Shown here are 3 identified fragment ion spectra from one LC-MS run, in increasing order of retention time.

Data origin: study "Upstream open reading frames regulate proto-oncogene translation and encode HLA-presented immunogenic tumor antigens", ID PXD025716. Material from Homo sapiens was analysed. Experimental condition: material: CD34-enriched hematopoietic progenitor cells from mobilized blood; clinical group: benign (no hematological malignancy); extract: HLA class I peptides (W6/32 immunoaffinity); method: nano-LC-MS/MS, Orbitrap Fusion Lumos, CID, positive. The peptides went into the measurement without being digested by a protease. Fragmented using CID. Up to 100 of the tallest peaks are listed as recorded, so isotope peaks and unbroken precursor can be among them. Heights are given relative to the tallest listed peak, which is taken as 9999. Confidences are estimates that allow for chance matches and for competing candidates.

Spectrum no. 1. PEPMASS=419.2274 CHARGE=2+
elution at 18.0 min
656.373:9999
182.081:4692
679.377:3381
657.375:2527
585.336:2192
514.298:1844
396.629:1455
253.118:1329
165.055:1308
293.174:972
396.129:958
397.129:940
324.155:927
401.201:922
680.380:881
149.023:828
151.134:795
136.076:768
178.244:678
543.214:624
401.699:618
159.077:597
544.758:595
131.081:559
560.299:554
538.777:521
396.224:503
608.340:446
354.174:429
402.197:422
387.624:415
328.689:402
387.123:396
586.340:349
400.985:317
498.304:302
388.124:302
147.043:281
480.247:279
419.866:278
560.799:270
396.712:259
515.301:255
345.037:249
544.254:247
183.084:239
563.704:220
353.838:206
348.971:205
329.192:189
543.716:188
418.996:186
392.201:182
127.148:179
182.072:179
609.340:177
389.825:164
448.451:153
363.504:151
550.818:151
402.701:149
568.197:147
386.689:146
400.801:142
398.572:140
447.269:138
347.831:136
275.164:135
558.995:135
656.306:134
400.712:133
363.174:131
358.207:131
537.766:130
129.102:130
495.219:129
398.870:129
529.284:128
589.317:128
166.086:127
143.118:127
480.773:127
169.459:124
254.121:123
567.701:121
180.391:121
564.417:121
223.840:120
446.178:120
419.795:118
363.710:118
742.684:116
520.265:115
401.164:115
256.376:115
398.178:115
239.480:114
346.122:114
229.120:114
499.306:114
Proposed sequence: SAAKGVAAY, near certain, 99%
Chemical formula: C37H60N10O12
Intensity explained: 60%
Order not shown by the fragments: S1-A2, G5-V6
Explained peaks: 131.081 = a2, 136.076 = imm. Y, 159.077 = b2, 182.081 = y1, 183.084 = y1 M+1, 253.118 = y2, 254.121 = y2 M+1, 293.174 = b7++, 324.155 = y3, 328.689 = b8++, 329.192 = b8++ M+1, 358.207 = b4, 480.247 = y5, 514.298 = b6, 515.301 = b6 M+1, 585.336 = b7, 586.340 = b7 M+1, 608.340 = y6, 609.340 = y6 M+1, 656.373 = b8, 657.375 = b8 M+1, 679.377 = y7, 680.380 = y7 M+1

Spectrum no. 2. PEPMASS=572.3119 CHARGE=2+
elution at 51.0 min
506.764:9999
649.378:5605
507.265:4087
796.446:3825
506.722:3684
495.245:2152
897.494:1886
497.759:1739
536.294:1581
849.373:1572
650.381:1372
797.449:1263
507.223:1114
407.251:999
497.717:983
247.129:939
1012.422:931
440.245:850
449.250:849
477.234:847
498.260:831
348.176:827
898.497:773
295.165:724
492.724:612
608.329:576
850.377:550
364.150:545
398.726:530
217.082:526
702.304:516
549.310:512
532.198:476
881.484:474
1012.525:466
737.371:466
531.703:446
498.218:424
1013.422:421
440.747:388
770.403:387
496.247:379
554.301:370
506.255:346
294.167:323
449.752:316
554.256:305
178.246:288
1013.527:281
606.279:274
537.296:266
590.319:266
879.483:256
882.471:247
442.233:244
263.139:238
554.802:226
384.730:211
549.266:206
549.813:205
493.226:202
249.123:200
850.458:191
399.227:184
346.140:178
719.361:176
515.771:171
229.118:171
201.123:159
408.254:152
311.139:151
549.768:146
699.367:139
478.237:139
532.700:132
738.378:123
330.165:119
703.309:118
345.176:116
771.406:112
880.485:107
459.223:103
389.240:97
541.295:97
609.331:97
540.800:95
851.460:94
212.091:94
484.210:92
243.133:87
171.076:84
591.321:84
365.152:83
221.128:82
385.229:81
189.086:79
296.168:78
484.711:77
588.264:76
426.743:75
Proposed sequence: RHIEIFTDL, near certain, 99%
Chemical formula: C52H82N14O15
Intensity explained: 71%
Order not shown by the fragments: R1-H2
Explained peaks: 189.086 = internal TD-CO, 217.082 = internal TD, 221.128 = internal FT-CO, 229.118 = y2-H2O, 243.133 = internal IE, 247.129 = y2, 249.123 = internal FT, 294.167 = b2, 330.165 = y3-H2O, 346.140 = internal FTD-H2O, 348.176 = y3, 364.150 = internal FTD, 365.152 = internal FTD M+1, 389.240 = b3-H2O, 398.726 = b6++, 399.227 = b6++ M+1, 407.251 = b3, 408.254 = b3 M+1, 440.245 = b7-H2O++, 440.747 = b7-H2O++ M+1, 449.250 = b7++, 449.752 = b7++ M+1, 477.234 = y4-H2O, 478.237 = y4-H2O M+1, 495.245 = y4, 496.247 = y4 M+1, 497.759 = b8-H2O++, 498.260 = b8-H2O++ M+1, 506.764 = b8++, 507.265 = b8++ M+1, 536.294 = b4, 537.296 = b4 M+1, 590.319 = y5-H2O, 591.321 = y5-H2O M+1, 608.329 = y5, 609.331 = y5 M+1, 649.378 = b5, 650.381 = b5 M+1, 719.361 = y6-H2O, 737.371 = y6, 738.378 = y6 M+1, 796.446 = b6, 797.449 = b6 M+1, 850.458 = y7, 851.460 = y7 M+1, 879.483 = b7-H2O, 880.485 = b7-H2O M+1, 897.494 = b7, 898.497 = b7 M+1, 1012.525 = b8, 1013.527 = b8 M+1

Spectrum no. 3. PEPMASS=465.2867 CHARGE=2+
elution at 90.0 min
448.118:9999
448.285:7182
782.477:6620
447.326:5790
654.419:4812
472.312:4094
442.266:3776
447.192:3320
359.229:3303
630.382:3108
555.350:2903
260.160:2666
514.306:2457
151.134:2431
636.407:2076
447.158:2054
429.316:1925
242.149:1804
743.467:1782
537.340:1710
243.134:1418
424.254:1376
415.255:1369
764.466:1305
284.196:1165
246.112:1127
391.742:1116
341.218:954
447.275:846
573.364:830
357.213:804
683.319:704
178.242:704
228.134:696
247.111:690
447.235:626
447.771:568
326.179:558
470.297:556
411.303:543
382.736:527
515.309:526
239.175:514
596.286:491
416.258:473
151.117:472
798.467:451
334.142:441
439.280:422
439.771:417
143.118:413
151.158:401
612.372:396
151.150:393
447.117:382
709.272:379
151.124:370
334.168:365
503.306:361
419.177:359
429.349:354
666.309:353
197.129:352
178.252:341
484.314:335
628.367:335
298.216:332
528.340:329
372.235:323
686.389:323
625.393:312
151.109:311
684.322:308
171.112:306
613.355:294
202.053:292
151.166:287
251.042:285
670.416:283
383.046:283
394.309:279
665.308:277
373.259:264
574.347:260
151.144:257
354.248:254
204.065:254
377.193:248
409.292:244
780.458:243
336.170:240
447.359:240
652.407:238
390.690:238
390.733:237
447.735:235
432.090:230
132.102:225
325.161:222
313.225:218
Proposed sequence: GLLSSLVQL, very likely, 90%
Chemical formula: C42H76N10O13
Intensity explained: 16%
Order not shown by the fragments: G1-L2
Explained peaks: 132.102 = y1, 143.118 = a2, 171.112 = b2, 242.149 = y2-H2O, 243.134 = y2-NH3, 260.160 = y2, 284.196 = b3, 341.218 = y3-H2O, 359.229 = y3, 472.312 = y4, 628.367 = y6-H2O, 652.407 = b7-H2O, 670.416 = b7, 780.458 = b8-H2O, 798.467 = b8